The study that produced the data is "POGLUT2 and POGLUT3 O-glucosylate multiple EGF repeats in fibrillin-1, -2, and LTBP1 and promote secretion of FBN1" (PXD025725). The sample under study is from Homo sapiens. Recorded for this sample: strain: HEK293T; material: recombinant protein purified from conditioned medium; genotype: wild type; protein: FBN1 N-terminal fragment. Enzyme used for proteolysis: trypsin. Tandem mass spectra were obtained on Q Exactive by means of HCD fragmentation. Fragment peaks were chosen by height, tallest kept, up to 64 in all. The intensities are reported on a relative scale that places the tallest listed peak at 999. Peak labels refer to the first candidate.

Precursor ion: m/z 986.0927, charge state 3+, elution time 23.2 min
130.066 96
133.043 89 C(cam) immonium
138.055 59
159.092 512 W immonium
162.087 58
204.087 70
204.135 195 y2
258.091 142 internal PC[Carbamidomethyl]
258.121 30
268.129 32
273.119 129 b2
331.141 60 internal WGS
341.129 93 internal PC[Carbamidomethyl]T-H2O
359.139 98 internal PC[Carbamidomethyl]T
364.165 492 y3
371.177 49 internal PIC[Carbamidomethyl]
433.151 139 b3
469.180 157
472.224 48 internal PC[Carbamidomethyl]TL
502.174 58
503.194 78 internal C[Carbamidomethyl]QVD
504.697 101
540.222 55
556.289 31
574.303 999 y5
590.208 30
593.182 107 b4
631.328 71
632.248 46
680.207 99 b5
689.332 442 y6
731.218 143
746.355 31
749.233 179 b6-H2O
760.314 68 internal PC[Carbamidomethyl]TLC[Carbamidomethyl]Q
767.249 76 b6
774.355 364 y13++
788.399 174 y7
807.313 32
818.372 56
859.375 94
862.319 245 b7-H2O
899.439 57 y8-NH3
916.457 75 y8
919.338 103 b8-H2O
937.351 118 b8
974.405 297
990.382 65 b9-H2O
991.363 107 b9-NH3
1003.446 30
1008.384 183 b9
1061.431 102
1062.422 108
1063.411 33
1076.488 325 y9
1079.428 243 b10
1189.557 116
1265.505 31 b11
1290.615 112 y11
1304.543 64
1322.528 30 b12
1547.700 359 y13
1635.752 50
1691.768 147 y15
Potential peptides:
  [Carbamidomethyl]-SQC[Carbamidomethyl]C[Carbamidomethyl]SSLGAAWGSPC[Carbamidomethyl]TLC[Carbamidomethyl]QVDPIC[Carbamidomethyl]GK | more likely than not
Observed mass: 2955.256 Da